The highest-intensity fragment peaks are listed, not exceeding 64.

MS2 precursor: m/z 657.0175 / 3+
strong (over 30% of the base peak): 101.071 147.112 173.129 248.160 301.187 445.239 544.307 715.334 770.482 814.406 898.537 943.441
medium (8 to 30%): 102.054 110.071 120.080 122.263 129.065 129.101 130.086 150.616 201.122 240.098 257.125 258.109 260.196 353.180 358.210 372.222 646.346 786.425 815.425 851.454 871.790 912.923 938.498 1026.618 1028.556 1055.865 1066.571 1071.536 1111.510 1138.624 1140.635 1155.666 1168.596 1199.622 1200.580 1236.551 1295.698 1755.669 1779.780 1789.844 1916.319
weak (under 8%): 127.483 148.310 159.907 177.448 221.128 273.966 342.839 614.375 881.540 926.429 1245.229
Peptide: ESRSSPAVEQQLLVSGPGK, firm, 99%
Modifications: none; Calculated mass: 1968.0276 Da; Precursor mass error: +1.5 ppm; Matched intensity: 55%; Protein match: Solute carrier organic anion transporter family member 2B1 (SLCO2B1, O94956); Protein positions: 684-702; Order not shown by the fragments: E1-A7, P17-G18
Ion assignments:
m/z 101.07: imm(Q)
m/z 102.05: a1
m/z 129.10: y1-H2O
m/z 130.09: y1-NH3
m/z 147.11: y1
m/z 240.10: EQ-H2O internal
m/z 257.13: QQ internal
m/z 258.11: EQ internal
m/z 301.19: y3
m/z 358.21: y4
m/z 445.24: y5
m/z 544.31: y6
m/z 715.33: b7
m/z 770.48: y8
m/z 814.41: b8
m/z 898.54: y9
m/z 926.43: b9-NH3
m/z 943.44: b9
m/z 1138.62: y11-NH3

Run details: This one is from Homo sapiens. The digestion used trypsin. MS/MS fragmentation: HCD.